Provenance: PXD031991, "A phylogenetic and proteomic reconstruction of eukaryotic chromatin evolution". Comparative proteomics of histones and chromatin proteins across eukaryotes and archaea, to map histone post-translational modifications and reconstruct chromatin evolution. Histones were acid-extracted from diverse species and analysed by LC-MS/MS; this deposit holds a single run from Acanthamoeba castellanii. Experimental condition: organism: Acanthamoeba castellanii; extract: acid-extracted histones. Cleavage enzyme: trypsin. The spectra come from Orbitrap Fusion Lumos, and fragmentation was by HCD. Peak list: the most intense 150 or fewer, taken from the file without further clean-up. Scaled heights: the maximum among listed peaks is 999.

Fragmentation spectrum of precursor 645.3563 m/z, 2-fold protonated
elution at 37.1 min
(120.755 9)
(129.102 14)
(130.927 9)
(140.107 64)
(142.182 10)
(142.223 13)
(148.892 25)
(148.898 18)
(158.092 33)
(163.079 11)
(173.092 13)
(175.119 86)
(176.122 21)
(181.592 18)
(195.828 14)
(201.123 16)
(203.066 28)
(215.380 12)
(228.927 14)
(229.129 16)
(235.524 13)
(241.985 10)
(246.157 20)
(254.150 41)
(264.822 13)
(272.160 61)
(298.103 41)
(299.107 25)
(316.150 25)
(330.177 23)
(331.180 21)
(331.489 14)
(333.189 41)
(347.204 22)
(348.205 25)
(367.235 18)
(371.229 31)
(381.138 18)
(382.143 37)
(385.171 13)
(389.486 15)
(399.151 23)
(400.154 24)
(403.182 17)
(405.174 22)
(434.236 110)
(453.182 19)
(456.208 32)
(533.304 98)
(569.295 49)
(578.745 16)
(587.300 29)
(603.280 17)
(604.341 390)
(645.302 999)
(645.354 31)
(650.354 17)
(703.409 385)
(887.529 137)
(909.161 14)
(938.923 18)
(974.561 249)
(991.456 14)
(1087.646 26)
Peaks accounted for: [(175.12, "y(1)"), (246.16, "y(2)"), (333.19, "y(3)"), (434.24, "y(4)"), (533.30, "y(5)"), (604.34, "y(6)"), (703.41, "y(7)"), (887.53, "y(8)"), (974.56, "y(9)"), (1087.65, "y(10)"), (203.07, "b(2)"), (316.15, "b(3)"), (403.18, "b(4)"), (587.30, "b(5)"), (158.09, "y(1)-NH3"), (229.13, "y(2)-NH3"), (385.17, "b(4)-H2O"), (569.30, "b(5)-H2O"), (645.35, "prec++"), (201.12, "int IS"), (254.15, "int SK[+56.0262]-H2O"), (272.16, "int SK[+56.0262]"), (371.23, "int SK[+56.0262]V"), (176.12, "y(1) isotope")]
Best candidate: SDISK[+56.0262]VAVTSAR (confidence 90%)
PTMs: propionylation on K5
Molecular formula: C54H96N16O20
Monoisotopic mass: 1288.6987 Da
Precursor error: -0.5 ppm
Explained intensity: 53%
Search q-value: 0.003
Source protein: Small ribosomal subunit protein uS2 (rps2p, A0A060HFP8)